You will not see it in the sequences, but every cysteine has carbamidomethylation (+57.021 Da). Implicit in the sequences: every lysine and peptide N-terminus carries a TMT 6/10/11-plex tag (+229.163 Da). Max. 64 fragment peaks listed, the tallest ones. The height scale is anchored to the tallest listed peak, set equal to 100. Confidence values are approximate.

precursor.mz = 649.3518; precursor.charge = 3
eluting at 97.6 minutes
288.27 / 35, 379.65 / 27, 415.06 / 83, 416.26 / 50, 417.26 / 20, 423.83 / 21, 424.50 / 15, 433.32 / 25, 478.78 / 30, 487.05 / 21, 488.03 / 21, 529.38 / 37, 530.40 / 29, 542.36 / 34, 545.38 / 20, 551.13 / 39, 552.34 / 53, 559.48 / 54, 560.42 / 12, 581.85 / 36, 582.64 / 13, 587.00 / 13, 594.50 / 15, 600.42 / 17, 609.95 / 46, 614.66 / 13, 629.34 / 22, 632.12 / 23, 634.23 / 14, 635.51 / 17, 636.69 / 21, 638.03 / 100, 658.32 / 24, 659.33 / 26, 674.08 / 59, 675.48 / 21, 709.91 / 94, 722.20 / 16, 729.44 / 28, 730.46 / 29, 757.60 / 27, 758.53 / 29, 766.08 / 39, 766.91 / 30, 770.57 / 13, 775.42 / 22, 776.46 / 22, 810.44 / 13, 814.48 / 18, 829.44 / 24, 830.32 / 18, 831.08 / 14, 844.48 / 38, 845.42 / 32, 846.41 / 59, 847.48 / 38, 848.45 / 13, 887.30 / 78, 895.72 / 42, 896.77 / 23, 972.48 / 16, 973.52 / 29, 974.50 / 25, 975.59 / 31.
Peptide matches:
* TTLETAQQDAELQLR | near certain
Mass error: +0.8 ppm
Bond coverage: 10 of 14
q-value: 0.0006
From protein: Component of dynein regulatory complex (PAPYR_5113, A0ABQ8UIJ5)
Location: 36-50
Species: Paratrimastix pyriformis
Observed mass: 1945.034 Da
Stretches of unproven order: T1-L3, E4-T5, L14-R15
Ion assignments: 288.27 is y(2), 416.26 is y(3), 417.26 is y(3) M+1, 478.78 is b(7)-18(2+), 487.05 is y(8)(2+), 529.38 is y(4), 545.38 is b(3), 551.13 is y(9)(2+), 600.42 is b(9)-18(2+), 658.32 is y(5), 729.44 is y(6), 766.08 is b(12)(2+), 775.42 is b(5), 844.48 is y(7), 846.41 is b(6), 847.48 is b(6) M+1, 972.48 is y(8)

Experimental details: The biological source of the sample is Paratrimastix pyriformis. Recorded for this sample: material: cells; tmt channels: differential centrifugation subcellular fractions (LOPIT). Proteolysis: trypsin. Acquisition details: instrument Orbitrap Fusion, fragmentation CID. Low-resolution MS/MS; allow 0.5 m/z on fragment masses.